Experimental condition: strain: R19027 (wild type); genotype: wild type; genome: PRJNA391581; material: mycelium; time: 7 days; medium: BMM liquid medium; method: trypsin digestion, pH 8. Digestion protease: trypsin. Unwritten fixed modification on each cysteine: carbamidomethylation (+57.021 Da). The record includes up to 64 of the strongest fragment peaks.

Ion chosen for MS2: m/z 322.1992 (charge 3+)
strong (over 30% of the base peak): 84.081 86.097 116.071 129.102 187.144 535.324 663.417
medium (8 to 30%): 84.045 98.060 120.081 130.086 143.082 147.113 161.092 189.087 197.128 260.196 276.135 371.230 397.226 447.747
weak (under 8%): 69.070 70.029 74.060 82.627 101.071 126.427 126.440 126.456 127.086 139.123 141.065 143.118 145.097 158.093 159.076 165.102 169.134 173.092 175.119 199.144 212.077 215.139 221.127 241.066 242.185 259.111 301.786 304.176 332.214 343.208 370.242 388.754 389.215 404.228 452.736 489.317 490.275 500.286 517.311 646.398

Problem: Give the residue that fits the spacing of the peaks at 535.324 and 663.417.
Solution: Gap of 128.093 observed, consistent with residue mass 128.095 for lysine (K).

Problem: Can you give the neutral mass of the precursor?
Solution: Result 963.576 Da; calc: (m/z − 1.00728) × 3.

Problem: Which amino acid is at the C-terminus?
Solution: Residue: lysine (K).

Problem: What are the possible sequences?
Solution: STIKFQLK
Match probability: 99%
Other possibilities: none close

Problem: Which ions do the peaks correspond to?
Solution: y1-18 (129.102); Imm-L/I (86.097); y4 (535.324); internal TI-28 (187.144); Imm-K-17 (84.081); y5 (663.417); a2 (161.092); Imm-F (120.081); internal FQ (276.135); y1 (147.113); y2 (260.196); y1-17 (130.086); Imm-Q-17 (84.045); internal TI-18 (197.128); b2 (189.087); y3-17 (371.230); y4-18 (517.311); y1^2 (74.060); y2-18 (242.185); y3-18 (370.242); y5^2 (332.214); internal KFQ (404.228); y6^2 (388.754); y5-17 (646.398); internal TI (215.139); Imm-Q (101.071)

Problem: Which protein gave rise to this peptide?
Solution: Ribosomal protein (SMACR_06705, A0A8S8ZX73), residues 153 to 160.

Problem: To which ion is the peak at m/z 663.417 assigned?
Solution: What appears at m/z 663.417 is y5, namely the last 5 residues (KFQLK), charge 1+.

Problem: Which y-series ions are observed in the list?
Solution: y1, y2, y4, y5 and y6.

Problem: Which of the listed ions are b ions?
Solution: b2.